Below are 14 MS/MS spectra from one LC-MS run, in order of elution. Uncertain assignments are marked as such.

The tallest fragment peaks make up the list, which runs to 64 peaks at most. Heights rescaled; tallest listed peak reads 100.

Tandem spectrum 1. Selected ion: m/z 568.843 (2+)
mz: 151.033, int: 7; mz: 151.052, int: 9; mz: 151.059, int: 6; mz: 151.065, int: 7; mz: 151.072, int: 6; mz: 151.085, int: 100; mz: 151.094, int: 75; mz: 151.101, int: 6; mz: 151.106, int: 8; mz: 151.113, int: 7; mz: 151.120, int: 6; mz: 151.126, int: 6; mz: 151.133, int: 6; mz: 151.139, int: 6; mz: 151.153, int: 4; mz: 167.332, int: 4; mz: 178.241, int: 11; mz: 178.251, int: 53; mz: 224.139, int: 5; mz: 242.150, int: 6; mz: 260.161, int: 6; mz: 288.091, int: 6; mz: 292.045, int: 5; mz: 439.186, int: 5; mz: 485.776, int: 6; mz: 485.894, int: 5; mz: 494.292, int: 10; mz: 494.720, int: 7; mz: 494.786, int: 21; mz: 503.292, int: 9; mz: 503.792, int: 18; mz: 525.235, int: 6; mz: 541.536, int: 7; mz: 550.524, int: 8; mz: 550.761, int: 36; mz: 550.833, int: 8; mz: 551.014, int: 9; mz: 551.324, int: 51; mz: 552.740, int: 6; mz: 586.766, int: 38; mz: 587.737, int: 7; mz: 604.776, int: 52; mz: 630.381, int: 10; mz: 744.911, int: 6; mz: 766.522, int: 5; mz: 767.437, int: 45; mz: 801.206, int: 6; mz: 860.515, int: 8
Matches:
1) QLKHKLEQL | 0.60
Annotated peaks:
224.14 b2-H2O
242.15 b2
260.16 y2
494.29 b8-H2O²⁺
494.79 b8-NH3²⁺
503.29 b8²⁺
630.38 y5
767.44 y6

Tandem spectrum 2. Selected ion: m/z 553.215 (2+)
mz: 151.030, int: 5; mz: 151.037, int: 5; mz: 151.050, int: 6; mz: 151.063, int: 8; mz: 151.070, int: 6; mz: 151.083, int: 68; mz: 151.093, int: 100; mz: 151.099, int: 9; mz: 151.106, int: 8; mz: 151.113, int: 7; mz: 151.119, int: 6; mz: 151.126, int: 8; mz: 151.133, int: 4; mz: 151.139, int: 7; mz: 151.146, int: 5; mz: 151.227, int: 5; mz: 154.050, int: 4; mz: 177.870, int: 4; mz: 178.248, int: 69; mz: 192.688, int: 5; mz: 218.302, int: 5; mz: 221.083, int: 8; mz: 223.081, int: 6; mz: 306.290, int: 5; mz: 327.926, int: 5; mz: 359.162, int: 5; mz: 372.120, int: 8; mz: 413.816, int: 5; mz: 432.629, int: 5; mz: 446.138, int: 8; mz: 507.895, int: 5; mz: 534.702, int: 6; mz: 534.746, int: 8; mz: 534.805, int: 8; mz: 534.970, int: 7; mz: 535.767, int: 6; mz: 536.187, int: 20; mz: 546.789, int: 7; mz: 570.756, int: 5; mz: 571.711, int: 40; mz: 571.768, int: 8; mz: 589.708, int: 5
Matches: unassigned

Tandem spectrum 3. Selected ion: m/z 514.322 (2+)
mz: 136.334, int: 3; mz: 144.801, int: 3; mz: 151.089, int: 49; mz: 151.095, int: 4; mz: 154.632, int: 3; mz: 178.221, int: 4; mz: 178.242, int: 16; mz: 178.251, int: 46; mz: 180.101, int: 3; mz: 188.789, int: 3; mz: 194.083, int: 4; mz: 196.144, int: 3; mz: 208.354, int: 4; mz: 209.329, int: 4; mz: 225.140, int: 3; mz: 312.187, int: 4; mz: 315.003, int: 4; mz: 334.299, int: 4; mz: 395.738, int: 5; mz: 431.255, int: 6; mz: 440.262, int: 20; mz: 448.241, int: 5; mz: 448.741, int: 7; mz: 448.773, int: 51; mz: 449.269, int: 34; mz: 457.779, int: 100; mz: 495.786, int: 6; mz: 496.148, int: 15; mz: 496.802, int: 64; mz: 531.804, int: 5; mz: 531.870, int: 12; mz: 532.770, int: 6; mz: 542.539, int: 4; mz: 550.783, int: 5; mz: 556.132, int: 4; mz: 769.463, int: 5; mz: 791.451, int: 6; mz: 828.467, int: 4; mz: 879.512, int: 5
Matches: unidentified

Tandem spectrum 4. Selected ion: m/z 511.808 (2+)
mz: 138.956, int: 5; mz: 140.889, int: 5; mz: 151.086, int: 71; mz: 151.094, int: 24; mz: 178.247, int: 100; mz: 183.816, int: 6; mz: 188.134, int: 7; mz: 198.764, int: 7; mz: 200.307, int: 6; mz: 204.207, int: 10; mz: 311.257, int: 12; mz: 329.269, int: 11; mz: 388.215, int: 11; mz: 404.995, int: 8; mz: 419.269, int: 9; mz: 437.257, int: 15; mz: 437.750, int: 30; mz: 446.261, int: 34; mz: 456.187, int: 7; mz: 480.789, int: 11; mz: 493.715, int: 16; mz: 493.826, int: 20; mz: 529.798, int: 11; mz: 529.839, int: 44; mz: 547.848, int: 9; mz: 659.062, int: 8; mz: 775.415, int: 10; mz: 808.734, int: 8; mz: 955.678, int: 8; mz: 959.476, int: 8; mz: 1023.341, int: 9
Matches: none found

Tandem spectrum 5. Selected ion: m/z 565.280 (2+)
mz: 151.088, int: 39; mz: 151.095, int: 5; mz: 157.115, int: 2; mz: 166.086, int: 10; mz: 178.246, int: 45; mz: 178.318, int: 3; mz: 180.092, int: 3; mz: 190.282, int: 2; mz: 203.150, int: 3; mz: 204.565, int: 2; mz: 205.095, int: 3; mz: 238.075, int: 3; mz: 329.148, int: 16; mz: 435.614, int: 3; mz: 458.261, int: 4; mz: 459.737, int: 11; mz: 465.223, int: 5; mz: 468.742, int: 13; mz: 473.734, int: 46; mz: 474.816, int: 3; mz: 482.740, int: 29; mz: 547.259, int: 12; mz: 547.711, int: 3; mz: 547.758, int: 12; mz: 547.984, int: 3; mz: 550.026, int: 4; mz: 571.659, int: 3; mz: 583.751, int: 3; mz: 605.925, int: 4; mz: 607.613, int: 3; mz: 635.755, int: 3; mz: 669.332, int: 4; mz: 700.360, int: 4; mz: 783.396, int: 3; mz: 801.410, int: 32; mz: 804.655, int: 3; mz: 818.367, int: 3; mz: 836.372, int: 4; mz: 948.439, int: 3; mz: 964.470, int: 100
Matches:
1) KSLENQTYF | 0.80
Annotated peaks:
166.09 y1
329.15 y2
458.26 b4
473.73 b8-H2O²⁺
482.74 b8²⁺
700.36 b6
783.40 b7-H2O
801.41 b7
964.47 b8

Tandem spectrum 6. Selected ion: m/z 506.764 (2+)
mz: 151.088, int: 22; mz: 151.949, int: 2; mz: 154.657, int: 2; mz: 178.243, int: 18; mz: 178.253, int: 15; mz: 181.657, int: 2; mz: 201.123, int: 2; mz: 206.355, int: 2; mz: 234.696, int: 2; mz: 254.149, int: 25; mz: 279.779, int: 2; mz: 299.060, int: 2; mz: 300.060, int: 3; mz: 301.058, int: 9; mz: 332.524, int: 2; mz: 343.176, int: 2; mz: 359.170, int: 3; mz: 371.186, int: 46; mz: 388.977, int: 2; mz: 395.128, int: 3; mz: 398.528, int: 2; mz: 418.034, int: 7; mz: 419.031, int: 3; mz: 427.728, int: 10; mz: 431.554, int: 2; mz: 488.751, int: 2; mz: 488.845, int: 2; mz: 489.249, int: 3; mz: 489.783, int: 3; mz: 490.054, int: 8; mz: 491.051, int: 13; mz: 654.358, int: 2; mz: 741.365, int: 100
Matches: no peptide assigned

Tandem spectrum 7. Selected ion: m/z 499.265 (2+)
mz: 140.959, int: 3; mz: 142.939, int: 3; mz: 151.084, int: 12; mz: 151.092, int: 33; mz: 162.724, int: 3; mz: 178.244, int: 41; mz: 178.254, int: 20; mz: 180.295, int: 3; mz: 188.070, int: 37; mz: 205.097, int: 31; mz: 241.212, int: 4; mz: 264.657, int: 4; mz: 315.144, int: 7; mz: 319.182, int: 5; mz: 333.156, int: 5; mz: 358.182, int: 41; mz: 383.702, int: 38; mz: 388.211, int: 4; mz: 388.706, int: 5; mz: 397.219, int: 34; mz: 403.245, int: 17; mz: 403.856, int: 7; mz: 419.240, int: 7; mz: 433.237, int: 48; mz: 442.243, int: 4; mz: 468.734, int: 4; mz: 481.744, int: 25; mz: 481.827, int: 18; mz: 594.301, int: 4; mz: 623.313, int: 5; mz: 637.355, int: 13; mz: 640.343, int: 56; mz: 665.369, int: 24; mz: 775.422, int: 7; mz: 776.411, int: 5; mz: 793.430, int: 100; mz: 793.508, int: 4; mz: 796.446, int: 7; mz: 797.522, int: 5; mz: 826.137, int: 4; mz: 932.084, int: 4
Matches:
1) NSRPPLQW | 0.95
Source protein: ADP-ribosylhydrolase ARH1 (ADPRH, P54922)
Annotated peaks:
205.10 y1
315.14 y2-H2O
333.16 y2
358.18 b3
388.21 b7-H2O²⁺
388.71 b7-NH3²⁺
397.22 b7²⁺
433.24 y7-H2O²⁺
442.24 y7²⁺
623.31 y5-NH3
640.34 y5
665.37 b6
775.42 b7-H2O
776.41 b7-NH3
793.43 b7
796.45 y6

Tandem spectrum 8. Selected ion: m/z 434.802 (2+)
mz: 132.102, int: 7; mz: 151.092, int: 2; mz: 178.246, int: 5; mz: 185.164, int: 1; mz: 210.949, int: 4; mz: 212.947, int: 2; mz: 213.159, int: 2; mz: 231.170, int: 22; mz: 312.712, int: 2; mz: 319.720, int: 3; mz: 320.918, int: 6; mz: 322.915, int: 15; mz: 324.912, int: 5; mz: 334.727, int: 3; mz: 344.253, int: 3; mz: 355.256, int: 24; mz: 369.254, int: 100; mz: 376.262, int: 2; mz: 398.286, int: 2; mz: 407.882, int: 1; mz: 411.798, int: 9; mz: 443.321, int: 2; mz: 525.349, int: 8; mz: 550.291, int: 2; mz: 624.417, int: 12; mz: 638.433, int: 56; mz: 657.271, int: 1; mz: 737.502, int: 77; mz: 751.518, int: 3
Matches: no reliable match

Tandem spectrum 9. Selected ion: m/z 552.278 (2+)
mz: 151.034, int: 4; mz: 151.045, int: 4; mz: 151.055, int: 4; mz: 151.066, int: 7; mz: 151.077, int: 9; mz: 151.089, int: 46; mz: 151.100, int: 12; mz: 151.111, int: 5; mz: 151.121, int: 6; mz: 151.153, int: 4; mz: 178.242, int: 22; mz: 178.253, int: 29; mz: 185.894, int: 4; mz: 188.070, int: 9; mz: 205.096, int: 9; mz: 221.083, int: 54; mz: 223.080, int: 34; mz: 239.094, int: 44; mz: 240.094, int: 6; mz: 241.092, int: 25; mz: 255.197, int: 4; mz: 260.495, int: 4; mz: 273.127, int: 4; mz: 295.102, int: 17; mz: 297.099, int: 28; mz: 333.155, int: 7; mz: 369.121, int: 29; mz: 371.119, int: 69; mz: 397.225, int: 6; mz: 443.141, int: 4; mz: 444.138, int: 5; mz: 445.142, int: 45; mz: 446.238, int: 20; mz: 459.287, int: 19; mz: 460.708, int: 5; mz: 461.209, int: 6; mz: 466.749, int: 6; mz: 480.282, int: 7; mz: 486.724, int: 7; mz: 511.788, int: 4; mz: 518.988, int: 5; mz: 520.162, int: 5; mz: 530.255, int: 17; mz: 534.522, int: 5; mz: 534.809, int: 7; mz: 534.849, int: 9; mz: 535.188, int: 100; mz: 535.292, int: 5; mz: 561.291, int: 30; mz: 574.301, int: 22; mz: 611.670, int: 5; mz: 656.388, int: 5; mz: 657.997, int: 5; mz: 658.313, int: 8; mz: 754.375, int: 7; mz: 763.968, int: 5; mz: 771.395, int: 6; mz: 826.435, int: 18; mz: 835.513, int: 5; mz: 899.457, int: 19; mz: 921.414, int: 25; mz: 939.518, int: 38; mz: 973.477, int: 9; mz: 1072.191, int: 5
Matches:
1) QSNSIQIQW | 0.90
Source protein: E3 ubiquitin-protein ligase HUWE1 (HUWE1, Q7Z6Z7)
Annotated peaks:
205.10 y1
333.16 y2
446.24 y3
530.26 b5
574.30 y4
658.31 b6
754.38 b7-NH3
771.40 b7
899.46 b8

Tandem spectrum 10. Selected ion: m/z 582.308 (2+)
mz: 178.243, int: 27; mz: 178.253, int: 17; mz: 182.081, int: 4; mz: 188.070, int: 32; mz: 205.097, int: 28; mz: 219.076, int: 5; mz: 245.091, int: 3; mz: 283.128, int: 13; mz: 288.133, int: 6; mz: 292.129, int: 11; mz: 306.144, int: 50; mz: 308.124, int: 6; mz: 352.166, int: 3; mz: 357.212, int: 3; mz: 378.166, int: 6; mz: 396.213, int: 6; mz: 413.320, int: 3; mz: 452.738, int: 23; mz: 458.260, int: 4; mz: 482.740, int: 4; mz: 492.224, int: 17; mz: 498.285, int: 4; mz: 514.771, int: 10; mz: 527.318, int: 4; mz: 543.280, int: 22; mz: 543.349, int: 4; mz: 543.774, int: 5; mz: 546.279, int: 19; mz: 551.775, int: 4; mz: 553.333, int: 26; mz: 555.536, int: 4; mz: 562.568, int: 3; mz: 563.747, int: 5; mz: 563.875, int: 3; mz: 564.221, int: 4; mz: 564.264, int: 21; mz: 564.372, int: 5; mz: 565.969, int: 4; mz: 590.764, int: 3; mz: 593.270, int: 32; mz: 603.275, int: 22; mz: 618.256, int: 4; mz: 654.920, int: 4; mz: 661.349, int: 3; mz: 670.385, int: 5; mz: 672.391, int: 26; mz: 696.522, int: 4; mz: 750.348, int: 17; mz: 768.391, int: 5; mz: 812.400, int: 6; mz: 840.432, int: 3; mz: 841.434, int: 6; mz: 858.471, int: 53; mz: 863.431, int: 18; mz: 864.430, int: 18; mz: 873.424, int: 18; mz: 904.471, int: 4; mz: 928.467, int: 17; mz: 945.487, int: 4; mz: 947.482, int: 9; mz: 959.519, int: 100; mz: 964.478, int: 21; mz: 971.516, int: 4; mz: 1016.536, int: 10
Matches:
1) KLDTITWTW | 0.99
Source protein: Lysophosphatidylcholine acyltransferase 1 (LPCAT1, Q8NF37)
Annotated peaks:
205.10 y1
288.13 y2-H2O
306.14 y2
357.21 b3
458.26 b4
492.22 y3
553.33 b5-H2O
593.27 y4
672.39 b6
858.47 b7
959.52 b8

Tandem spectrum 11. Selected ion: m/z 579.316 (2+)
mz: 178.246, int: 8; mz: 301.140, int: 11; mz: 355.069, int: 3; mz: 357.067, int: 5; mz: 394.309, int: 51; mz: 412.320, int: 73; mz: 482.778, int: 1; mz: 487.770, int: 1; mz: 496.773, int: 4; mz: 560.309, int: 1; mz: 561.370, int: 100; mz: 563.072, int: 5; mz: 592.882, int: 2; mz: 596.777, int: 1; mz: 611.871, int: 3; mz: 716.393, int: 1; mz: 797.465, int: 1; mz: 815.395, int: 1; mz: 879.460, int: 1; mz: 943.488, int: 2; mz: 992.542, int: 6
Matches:
1) LTKPFEYLF | 0.90
Source protein: DNA-directed RNA polymerase I subunit RPA2 (POLR1B, Q9H9Y6)
Annotated peaks:
487.77 b8-H2O²⁺
496.77 b8²⁺
716.39 b6
815.40 y6
879.46 b7
943.49 y7
992.54 b8

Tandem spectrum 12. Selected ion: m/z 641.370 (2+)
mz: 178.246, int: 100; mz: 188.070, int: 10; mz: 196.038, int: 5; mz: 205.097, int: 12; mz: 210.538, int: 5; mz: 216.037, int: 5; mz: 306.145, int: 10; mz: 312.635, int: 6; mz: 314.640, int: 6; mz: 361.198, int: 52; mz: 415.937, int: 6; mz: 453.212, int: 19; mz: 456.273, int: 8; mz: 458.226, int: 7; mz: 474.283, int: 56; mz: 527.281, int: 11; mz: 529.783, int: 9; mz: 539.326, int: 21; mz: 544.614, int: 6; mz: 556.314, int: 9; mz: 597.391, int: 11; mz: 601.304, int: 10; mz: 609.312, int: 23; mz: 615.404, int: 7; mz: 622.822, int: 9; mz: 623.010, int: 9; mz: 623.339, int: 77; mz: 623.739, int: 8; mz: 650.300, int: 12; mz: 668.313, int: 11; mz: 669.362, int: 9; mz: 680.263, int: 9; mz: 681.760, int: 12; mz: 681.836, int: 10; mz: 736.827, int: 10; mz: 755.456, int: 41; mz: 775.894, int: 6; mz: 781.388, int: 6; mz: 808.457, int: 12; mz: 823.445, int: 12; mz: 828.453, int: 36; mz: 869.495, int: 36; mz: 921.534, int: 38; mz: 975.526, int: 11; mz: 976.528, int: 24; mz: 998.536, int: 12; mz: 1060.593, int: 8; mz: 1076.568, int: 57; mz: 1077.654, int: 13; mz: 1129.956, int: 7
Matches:
1) GLIENPALLRW | 0.99
Source protein: NADH dehydrogenase [ubiquinone] 1 beta subcomplex subunit 4 (NDUFB4, O95168)
Annotated peaks:
205.10 y1
361.20 y2
456.27 y3-H2O
474.28 y3
527.28 b5
539.33 b10²⁺
556.31 y9²⁺
755.46 y6
808.46 b8
869.50 y7
921.53 b9
998.54 y8
1077.65 b10
Another precursor seems to contribute: GTADITLRFTW (2+), giving y2 306.15, y3 453.21, b5 458.23, y4 609.31, y6 823.45, b8 828.45, b9 975.53, b10 1076.57

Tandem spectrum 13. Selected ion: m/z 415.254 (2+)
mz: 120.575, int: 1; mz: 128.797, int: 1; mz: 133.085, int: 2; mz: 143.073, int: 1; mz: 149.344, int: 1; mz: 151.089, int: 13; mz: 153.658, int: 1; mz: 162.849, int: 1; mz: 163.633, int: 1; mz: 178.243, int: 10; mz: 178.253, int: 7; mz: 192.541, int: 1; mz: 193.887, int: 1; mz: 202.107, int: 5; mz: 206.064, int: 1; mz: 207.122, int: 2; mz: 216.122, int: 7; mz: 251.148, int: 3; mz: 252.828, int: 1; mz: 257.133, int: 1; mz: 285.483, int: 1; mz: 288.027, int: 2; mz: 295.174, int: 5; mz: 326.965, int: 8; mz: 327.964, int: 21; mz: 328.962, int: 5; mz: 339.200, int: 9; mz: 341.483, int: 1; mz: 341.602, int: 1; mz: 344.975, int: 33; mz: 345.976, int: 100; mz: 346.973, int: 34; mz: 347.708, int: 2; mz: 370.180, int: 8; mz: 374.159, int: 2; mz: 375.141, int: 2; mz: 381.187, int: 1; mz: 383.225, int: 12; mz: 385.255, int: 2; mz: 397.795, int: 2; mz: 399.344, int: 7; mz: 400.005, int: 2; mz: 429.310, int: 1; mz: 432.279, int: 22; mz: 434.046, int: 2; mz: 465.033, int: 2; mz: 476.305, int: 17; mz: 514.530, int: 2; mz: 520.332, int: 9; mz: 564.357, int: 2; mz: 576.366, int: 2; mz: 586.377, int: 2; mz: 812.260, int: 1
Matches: unknown

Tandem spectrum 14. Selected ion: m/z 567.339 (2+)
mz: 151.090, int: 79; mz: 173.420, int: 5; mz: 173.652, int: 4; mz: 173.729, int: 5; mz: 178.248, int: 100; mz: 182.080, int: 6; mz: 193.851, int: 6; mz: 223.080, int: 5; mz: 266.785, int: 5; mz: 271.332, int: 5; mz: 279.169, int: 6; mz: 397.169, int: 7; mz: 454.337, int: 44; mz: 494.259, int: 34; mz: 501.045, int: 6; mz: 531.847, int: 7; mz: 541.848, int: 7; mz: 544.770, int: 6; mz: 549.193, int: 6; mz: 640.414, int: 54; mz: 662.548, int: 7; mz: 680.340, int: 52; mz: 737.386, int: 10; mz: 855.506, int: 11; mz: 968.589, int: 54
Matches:
1) KVLIWSQLF | 0.99
Source protein: Protein phosphatase 1 regulatory subunit 15B (PPP1R15B, Q5SWA1)
Annotated peaks:
279.17 y2
454.34 b4
494.26 y4
640.41 b5
680.34 y5
855.51 b7
968.59 b8

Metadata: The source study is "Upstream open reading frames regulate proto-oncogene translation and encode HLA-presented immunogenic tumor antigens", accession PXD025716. Sample from Homo sapiens. Conditions of this sample: material: CD34-enriched hematopoietic progenitor cells from mobilized blood; clinical group: benign (no hematological malignancy); extract: HLA class I peptides (W6/32 immunoaffinity); method: nano-LC-MS/MS, Orbitrap Fusion Lumos, CID, positive. Which protease was used? None; the peptides were measured undigested. Fragmentation: CID.